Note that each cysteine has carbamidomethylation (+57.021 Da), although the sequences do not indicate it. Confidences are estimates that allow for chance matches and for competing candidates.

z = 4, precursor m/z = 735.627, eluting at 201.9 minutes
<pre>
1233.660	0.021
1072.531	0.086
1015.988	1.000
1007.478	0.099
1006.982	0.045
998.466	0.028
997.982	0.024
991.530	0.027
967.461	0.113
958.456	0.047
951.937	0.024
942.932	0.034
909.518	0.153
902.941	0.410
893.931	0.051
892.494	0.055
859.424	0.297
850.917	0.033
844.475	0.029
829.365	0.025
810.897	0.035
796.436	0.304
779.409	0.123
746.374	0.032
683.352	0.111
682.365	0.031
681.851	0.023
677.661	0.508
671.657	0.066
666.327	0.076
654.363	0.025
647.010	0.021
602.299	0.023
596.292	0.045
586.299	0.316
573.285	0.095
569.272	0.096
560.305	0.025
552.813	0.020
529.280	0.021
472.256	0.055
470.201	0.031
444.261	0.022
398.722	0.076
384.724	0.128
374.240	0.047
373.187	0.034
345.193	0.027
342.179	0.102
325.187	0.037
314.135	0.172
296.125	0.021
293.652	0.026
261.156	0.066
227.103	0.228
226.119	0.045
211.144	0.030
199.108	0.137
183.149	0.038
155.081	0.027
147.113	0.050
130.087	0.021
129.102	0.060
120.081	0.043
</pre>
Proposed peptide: GPAFVNPLIPESPEEEELFRQGELNK (near certain)
Modifications: none
Elemental formula: C132H203N33O43
Monoisotopic mass: 2938.4713 Da
Intensity explained: 88%
Backbone bonds with an ion: 21 of 25
Protein match: Acyl-coenzyme A thioesterase 9, mitochondrial (ACOT9, Q9Y305)
Species: Homo sapiens
Measured neutral mass: 2938.479 Da
Peak assignments: imm(F) (120.081) | y1-18 (129.102) | y1-17 (130.087) | y1 (147.113) | b2 (155.081) | int. PL-28 (183.149) | int. PE-28 (199.108) | int. PL (211.144) | b3 (226.119) | int. PE (227.103) | y2 (261.156) | int. PES-18 (296.125) | int. PES (314.135) | int. NPL (325.187) | a4 (345.193) | b4 (373.187) | y3 (374.240) | a5 (444.261) | b5 (472.256) | int. PAFVN (529.280) | y9^2 (552.813) | y5 (560.305) | b6-17 (569.272) | y14^3 (573.285) | b6 (586.299) | y15^3 (602.299) | b7-17 (666.327) | y17^3 (677.661) | y11^2 (681.851) | b7 (683.352) | y12^2 (746.374) | b8-17 (779.409) | b8 (796.436) | y13^2 (810.897) | y14-17^2 (850.917) | y14^2 (859.424) | b9-17 (892.494) | y15-18^2 (893.931) | y15^2 (902.941) | b9 (909.518) | y16-18^2 (958.456) | y16^2 (967.461) | y8 (991.530) | y17-18^2 (1006.982) | y17-17^2 (1007.478) | y17^2 (1015.988) | y18^2 (1072.531) | y10 (1233.660)

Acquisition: Species: Homo sapiens. Sample details: material: colorectal tissue, microdissected cells (FFPE); clinical group: cancer. Digested with trypsin. Peptides were fragmented with HCD.